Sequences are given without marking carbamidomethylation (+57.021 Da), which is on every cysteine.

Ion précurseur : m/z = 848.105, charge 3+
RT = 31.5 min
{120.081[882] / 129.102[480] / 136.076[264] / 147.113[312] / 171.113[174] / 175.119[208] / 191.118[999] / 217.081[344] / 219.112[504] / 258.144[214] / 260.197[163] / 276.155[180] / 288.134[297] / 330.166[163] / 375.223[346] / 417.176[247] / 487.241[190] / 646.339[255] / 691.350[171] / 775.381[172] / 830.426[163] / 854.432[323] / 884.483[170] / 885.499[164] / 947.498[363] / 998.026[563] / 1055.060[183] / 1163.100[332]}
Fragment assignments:
y1 +K 147.113
y2 +E 276.155
y3 +V 375.223
y6 +GDV 646.339
y7 +E 775.381
y12 2+ 691.350
y18 2+ 998.026
b2 +AF 219.112
y1-H2O 129.102
y2-H2O 258.144
b3-H2O 288.134
b4-H2O 417.176
a2 191.118
int GI 171.113
int SE 217.081
int SEI 330.166
F immonium 120.081
ID: AFSEITGIQLTHDLLQEGDVVEK
Confidence: 0.90
Matched intensity: 71% | Backbone bonds with an ion: 8 of 22 | Neutral mass: 2541.293 Da

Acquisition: The sample: material: biological traces on historical clothing; extract: SDS-PAGE single band, trypsin digest. Proteins were cut into peptides with trypsin. Run on Orbitrap Astral.